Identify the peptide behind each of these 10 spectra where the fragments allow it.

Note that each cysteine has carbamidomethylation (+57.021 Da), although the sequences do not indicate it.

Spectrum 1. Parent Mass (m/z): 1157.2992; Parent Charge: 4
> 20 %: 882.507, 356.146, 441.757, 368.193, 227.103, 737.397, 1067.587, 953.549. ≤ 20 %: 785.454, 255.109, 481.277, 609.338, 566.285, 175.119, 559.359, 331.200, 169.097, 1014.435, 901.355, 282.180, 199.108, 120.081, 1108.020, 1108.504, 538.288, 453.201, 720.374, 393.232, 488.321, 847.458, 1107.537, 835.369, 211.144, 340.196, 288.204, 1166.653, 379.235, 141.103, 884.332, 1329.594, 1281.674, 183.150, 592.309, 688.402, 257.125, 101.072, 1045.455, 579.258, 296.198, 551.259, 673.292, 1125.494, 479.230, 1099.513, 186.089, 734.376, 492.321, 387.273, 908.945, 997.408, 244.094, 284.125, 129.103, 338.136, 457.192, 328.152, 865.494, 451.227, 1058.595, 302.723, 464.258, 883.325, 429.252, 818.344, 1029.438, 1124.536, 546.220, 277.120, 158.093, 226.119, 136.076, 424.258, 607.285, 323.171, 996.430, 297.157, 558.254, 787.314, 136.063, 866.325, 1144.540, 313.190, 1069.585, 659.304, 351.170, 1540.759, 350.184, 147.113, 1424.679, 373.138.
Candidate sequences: no reliable match

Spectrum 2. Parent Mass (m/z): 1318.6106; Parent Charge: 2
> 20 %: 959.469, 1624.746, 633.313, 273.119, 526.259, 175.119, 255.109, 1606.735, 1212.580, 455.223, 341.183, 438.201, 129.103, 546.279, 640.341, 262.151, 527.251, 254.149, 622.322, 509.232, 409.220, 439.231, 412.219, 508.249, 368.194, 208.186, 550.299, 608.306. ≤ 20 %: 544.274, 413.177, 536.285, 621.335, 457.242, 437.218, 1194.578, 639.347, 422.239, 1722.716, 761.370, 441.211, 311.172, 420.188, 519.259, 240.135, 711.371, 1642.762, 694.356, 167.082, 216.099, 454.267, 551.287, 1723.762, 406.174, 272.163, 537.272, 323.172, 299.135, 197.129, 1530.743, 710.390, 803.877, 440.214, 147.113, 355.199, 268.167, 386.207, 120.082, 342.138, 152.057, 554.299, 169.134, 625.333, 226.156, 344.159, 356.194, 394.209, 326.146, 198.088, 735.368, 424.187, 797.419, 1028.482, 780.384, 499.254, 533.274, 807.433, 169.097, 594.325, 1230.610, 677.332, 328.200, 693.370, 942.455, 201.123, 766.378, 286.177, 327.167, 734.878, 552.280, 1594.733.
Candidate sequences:
- GNTLASIASVPSNNPSS[Phospho]PTQSHFSR	65%
- GNTLASIASVPS[Phospho]NNPSSPTQSHFSR	25%
Assignments, taking the likeliest candidate:
ion	m/z
y1	175.12
y2	262.15
y3	409.22
y4	546.28
y5	633.31
y6	761.37
y8	959.47
y15	1722.72
b3	273.12
b4	386.21
b5	457.24
b6	544.27
y15-H3PO4	1624.75
b3-H2O	255.11
b4-H2O	368.19
b5-H2O	439.23
b5-NH3	440.21
b6-H2O	526.26
b6-NH3	527.25
b7-H2O	639.35
b8-H2O	710.39
b8-NH3	711.37
b9-H2O	797.42
VP-CO internal	169.13
VP internal	197.13
NT-H2O internal	198.09
SI internal	201.12
NT internal	216.10
LAS-H2O internal	254.15
TLA-H2O internal	268.17
LAS internal	272.16
TLA internal	286.18
PSN internal	299.14
NNP internal	326.15
PTQ internal	327.17
ASVP internal	355.20
PSNN internal	413.18
F immonium	120.08

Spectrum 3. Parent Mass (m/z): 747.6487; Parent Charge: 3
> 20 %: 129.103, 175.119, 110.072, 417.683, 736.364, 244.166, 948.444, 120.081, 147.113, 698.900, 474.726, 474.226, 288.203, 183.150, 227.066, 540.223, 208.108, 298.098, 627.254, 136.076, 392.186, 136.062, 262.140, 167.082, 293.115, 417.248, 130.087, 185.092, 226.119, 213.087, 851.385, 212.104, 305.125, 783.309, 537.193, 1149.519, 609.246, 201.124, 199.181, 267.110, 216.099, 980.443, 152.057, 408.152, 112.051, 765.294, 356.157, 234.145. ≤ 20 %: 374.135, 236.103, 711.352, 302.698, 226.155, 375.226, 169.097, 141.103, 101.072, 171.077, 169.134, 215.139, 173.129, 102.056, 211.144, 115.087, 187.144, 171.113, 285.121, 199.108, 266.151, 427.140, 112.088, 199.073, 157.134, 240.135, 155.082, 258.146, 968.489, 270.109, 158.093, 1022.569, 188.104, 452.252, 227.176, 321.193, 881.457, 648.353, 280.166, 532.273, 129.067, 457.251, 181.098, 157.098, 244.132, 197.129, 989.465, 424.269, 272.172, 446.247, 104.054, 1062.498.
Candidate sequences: not identified

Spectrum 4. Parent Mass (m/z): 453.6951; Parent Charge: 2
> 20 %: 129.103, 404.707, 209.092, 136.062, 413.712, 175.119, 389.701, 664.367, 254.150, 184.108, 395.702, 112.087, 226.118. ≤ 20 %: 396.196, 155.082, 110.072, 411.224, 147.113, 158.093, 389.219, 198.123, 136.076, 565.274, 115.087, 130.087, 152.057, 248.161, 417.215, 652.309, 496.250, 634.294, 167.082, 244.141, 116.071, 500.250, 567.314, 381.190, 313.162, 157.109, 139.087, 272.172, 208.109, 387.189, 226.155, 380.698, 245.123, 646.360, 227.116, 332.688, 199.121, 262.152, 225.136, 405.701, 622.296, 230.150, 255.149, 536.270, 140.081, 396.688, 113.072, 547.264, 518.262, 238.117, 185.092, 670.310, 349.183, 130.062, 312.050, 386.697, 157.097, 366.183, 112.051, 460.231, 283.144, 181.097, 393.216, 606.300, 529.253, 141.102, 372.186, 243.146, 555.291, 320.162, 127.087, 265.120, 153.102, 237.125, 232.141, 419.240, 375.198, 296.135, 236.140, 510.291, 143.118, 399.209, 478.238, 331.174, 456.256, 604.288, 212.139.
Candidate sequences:
- RSS[Phospho]FSSR	95%
Assignments:
ion	m/z
y1	175.12
y2	262.15
y3	349.18
y4	496.25
b2	244.14
y1-H2O	157.11
y1-NH3	158.09
y2-NH3	245.12
y3-H2O	331.17
y4-H2O	478.24
y5-H3PO4	565.27
y5-H3PO4 2+	283.14
y6-H3PO4	652.31
b2-NH3	227.12
b3-H3PO4	313.16
b4-H3PO4	460.23
b5-H3PO4	547.26
b6-H3PO4	634.29
precursor-H3PO4 2+	404.71
R-NH3 immonium	112.09

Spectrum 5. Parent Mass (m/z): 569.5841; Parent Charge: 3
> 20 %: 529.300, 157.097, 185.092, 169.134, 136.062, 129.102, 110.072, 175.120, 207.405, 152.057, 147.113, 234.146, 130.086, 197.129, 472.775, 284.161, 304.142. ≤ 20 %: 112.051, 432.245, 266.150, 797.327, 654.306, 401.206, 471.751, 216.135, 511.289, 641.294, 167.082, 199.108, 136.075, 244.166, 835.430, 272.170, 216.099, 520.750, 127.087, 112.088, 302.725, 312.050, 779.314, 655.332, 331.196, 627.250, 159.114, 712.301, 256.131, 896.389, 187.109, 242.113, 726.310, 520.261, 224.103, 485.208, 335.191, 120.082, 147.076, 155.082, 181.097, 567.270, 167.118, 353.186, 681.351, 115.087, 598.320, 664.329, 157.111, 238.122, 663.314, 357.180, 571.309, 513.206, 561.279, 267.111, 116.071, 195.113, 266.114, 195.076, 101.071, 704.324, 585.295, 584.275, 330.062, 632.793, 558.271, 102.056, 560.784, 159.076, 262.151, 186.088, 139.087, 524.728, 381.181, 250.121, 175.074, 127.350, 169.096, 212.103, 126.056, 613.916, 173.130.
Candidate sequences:
- SPVSSSGGHNTS[Phospho]PPTSK	75%
- SPVSSSGGHNT[Phospho]SPPTSK	10%
- SPVS[Phospho]SSGGHNTSPPTSK	5%
Assignments, taking the likeliest candidate:
ion	m/z
y1	147.11
y2	234.15
y3	335.19
y4	432.25
y5	529.30
y9 2+	524.73
y14 2+	712.30
b2	185.09
b3	284.16
y1-H2O	129.10
y1-NH3	130.09
y2-H2O	216.14
y5-H2O	511.29
y6-H3PO4	598.32
y14-H3PO4 2+	663.31
b2-H2O	167.08
b3-H2O	266.15
b4-H2O	353.19
b7-H2O	584.28
b8-H2O	641.29
a2	157.10
SS-CO internal	147.08
VS-CO internal	159.11
PP-CO internal	167.12
VS-H2O internal	169.10
PV-CO internal	169.13
SS internal	175.07
PT-H2O internal	181.10
VS internal	187.11
PP internal	195.11
PV internal	197.13
PT internal	199.11
NT internal	216.10
H immonium	110.07

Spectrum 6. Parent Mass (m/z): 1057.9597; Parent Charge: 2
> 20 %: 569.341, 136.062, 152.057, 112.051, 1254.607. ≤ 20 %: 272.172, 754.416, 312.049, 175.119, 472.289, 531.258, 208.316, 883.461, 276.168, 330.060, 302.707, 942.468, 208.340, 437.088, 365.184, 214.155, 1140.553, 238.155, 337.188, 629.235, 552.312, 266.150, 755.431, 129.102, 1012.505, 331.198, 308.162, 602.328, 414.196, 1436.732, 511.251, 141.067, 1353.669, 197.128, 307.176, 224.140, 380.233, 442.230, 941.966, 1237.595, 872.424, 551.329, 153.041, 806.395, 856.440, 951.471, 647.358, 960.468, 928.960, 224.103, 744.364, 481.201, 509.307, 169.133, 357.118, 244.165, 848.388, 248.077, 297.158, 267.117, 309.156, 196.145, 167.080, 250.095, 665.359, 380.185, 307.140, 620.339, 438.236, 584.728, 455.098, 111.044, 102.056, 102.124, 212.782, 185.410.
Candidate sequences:
- QLT[Phospho]GTT[Phospho]VNQEEGQPPVTR	65%
- QLT[Phospho]GT[Phospho]TVNQEEGQPPVTR	20%
- QLTGT[Phospho]T[Phospho]VNQEEGQPPVTR	15%
Assignments, taking the likeliest candidate:
ion	m/z
y1	175.12
y2	276.17
y4	472.29
y5	569.34
y7	754.42
y8	883.46
y9	1012.51
y10	1140.55
y11	1254.61
y12	1353.67
y5-H2O	551.33
y5-NH3	552.31
y11-NH3	1237.60
y13-H3PO4	1436.73
b2-H2O	224.14
a2	214.16
E immonium	102.06
y7 13C	755.43

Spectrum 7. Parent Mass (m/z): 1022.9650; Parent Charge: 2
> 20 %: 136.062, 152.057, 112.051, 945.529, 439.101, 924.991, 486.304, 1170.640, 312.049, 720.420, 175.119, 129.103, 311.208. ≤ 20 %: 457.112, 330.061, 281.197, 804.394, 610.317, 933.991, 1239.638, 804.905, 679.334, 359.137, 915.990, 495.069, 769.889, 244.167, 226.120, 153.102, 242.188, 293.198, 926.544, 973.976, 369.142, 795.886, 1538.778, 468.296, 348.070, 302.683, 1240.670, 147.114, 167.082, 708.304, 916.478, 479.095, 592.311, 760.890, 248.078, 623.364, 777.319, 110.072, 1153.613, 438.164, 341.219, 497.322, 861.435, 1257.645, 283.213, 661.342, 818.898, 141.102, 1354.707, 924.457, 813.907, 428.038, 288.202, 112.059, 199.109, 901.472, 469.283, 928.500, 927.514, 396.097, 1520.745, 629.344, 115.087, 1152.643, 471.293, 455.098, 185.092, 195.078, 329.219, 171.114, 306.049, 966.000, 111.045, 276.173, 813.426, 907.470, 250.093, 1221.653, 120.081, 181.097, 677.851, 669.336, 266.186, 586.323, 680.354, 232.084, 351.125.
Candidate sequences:
- KIS[Phospho]PSDS[Phospho]PQPQPHPTLR	98%
Assignments:
ion	m/z
y1	175.12
y2	288.20
y4	486.30
y5	623.36
y6	720.42
y8	945.53
y10	1170.64
y11 2+	669.34
b2	242.19
b6	708.30
y4-H2O	468.30
y4-NH3	469.28
y8-H2O	927.51
y8-NH3	928.50
y10-H2O	1152.64
y10-NH3	1153.61
y12-H3PO4	1354.71
y12-H3PO4 2+	677.85
y14-H3PO4	1538.78
y14-H3PO4 2+	769.89
b3-H3PO4	311.21
b6-H3PO4	610.32
b7-H3PO4	777.32
precursor-H3PO4 2+	973.98
H immonium	110.07

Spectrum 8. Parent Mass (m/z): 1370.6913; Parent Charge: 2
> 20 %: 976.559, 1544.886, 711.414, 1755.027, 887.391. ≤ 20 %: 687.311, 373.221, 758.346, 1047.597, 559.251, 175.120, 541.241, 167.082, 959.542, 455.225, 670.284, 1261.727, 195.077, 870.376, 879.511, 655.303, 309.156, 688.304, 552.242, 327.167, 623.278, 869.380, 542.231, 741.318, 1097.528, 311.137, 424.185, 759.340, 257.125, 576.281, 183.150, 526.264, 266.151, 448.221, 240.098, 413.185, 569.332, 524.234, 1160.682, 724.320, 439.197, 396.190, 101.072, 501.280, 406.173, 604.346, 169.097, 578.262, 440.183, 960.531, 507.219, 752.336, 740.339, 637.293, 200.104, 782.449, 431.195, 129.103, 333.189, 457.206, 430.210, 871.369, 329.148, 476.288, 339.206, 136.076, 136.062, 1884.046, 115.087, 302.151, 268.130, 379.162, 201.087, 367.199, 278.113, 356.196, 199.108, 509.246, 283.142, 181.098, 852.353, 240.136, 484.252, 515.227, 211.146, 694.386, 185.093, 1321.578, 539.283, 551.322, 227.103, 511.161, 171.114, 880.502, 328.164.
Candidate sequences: no peptide assigned

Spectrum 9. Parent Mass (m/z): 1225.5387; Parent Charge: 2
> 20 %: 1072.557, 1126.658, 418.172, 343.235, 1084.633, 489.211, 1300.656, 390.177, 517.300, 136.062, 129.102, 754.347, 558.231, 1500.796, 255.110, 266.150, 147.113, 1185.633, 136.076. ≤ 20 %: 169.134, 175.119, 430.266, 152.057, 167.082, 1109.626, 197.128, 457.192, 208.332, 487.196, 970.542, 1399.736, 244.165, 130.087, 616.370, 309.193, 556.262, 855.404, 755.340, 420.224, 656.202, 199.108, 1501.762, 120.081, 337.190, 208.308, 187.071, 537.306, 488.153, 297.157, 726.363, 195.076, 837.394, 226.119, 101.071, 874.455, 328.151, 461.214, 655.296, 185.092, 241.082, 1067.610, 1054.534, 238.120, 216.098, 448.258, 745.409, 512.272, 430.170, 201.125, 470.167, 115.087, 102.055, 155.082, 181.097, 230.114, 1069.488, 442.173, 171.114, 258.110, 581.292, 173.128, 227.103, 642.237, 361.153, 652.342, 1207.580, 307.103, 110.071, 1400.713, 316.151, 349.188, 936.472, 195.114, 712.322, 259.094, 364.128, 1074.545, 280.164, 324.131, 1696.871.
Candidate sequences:
- AGS[Phospho]GYAS[Phospho]PVTVDIPTEEVSSPVK	98%
Assignments:
ion	m/z
y1	147.11
y3	343.24
y4	430.27
y5	517.30
y6	616.37
y7	745.41
y8	874.46
y10	1072.56
y11	1185.63
y12	1300.66
y13	1399.74
y14	1500.80
y1-H2O	129.10
y1-NH3	130.09
y10-H2O	1054.53
b4-H3PO4	255.11
b5-H3PO4	418.17
b6-H3PO4	489.21
b7-H3PO4	656.20
a2	101.07
TVD internal	316.15
PTE internal	328.15
S[Phospho]PV internal	364.13
PTEE internal	457.19
PVTVD internal	512.27
PTEEV internal	556.26
E immonium	102.06
Y immonium	136.08

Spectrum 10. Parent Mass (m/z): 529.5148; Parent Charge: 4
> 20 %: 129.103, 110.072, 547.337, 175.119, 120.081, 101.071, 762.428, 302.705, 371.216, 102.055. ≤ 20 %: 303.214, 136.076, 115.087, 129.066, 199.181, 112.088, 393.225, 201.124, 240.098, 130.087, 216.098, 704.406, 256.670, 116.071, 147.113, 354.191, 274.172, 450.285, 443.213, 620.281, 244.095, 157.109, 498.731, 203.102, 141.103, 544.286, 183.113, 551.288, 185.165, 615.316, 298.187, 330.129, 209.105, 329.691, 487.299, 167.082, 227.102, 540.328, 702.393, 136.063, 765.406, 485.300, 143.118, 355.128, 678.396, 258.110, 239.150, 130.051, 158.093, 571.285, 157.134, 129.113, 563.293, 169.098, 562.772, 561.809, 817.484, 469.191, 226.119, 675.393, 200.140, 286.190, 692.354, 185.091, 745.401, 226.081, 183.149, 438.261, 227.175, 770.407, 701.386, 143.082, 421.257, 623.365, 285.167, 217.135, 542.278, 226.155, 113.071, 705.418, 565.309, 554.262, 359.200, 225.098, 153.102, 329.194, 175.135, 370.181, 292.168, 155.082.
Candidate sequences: unidentified

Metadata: Species sampled: Neurospora crassa. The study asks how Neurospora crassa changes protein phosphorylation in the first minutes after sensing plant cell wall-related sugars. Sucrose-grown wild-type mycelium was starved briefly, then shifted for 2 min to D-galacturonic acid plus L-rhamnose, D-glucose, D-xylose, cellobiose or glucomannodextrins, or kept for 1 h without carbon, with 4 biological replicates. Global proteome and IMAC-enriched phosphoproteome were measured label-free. Acquired on Q Exactive.